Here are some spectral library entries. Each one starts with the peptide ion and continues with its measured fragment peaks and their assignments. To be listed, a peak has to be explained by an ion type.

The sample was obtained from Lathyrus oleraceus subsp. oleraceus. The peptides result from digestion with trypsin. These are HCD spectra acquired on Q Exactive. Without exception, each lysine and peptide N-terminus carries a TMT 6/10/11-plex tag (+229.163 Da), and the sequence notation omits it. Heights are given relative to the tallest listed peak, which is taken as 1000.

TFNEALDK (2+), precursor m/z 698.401
{230.170, 1000} intact tag
{376.275, 508} y1
{721.370, 204} b4
{331.217, 182} b1
{693.378, 150} a4
{303.222, 136} a1
{792.412, 133} b5
{491.303, 118} y2
{592.328, 114} b3
{120.081, 89} imm F
{1020.519, 88} b7
{478.287, 81} b2
{675.425, 79} y4
{450.292, 66} a2
{604.387, 65} y3
{905.494, 46} b6
{918.510, 34} y6
{460.275, 34} b2-H2O
{315.129, 34} int(NEA)
{391.161, 29} int(FNE)
{297.118, 25} int(NEA-H2O)
Assignment confidence: firm

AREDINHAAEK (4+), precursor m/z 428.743
{110.072, 1000} imm H
{464.756, 695} b6²⁺
{351.192, 687} b4²⁺
{376.276, 236} y1
{230.170, 225} intact tag
{576.356, 206} y3
{505.318, 188} y2
{684.352, 97} b4-NH3
{928.507, 71} b6
{407.734, 69} b5²⁺
{647.392, 67} y4
{701.377, 61} b4
{456.243, 59} b6-NH3²⁺
{524.773, 59} b7-NH3²⁺
{115.087, 57} int(AA-CO)
{533.286, 55} b7²⁺
{487.307, 50} y2-H2O
{301.207, 29} b1
{440.282, 27} b2-NH3
{355.859, 25} b7³⁺
{229.158, 22} b2²⁺
{293.679, 22} b3²⁺
{900.507, 21} a6
{569.323, 19} b3-NH3
{797.437, 18} b5-NH3
{814.461, 18} b5
{224.114, 17} int(NH-CO)
{143.082, 17} int(AA)
{252.109, 15} int(NH)
{359.248, 14} y1-NH3
{209.103, 12} int(HA)
{244.157, 12} y2-H2O²⁺
{273.212, 11} a1
{392.730, 10} y5²⁺
{181.109, 10} int(HA-CO)
{911.474, 10} b6-NH3
Assignment confidence: firm